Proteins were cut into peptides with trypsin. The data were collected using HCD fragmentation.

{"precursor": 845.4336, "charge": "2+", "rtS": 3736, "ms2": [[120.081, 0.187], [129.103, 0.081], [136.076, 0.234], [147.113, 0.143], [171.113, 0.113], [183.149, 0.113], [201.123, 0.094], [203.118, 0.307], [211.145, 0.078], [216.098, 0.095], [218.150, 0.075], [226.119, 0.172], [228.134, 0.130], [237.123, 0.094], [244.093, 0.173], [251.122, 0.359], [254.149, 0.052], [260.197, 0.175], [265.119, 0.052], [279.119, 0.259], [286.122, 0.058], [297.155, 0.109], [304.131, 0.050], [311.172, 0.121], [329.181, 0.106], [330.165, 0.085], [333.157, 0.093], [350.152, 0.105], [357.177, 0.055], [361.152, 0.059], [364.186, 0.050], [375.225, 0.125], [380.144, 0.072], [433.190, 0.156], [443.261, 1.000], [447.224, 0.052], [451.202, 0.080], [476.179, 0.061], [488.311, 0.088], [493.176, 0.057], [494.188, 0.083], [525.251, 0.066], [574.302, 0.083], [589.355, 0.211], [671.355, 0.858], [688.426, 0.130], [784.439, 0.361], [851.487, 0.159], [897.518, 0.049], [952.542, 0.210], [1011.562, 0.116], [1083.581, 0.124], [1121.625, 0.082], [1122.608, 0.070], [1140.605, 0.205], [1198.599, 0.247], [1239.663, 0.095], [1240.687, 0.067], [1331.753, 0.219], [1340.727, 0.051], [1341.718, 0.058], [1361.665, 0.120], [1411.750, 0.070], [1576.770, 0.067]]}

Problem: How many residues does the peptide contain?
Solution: Residues: 15.

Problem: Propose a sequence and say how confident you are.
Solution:
* FMATVENILPMPQAK (prob. 90%)

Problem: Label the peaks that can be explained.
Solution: 443.261 is y4, 671.355 is y6, 784.439 is y7, 251.122 is a2, 279.119 is b2, 1140.605 is y10, 120.081 is imm(F), 244.093 is int(EN), 226.119 is int(PQ), 433.190 is b4-H2O, 147.113 is y1, 1011.562 is y9, 183.149 is int(LP-CO), 297.155 is int(PQA), 329.181 is y3-NH3, 350.152 is b3, 1239.663 is y11, 216.098 is int(EN-CO), 201.123 is y2-NH3, 330.165 is int(TVE), 574.302 is y5, 129.103 is y1-H2O, 451.202 is b4, 211.145 is int(LP), 218.150 is y2, 1411.750 is y13, 1122.608 is y10-H2O, 525.251 is int(PMPQA), 286.122 is int(MAT-H2O), 357.177 is int(ENI), 1340.727 is y12, 304.131 is int(MAT), 897.518 is y8
Probably mixed in: IGGTYDMTYVTLDIK/2 at m/z 845.43, with 171.113 is b2, 228.134 is b3, 260.197 is y2, 375.225 is y3, 488.311 is y4, 589.355 is y5, 688.426 is y6, 851.487 is y7, 952.542 is y8, 1083.581 is y9, 1198.599 is y10, 1361.665 is y11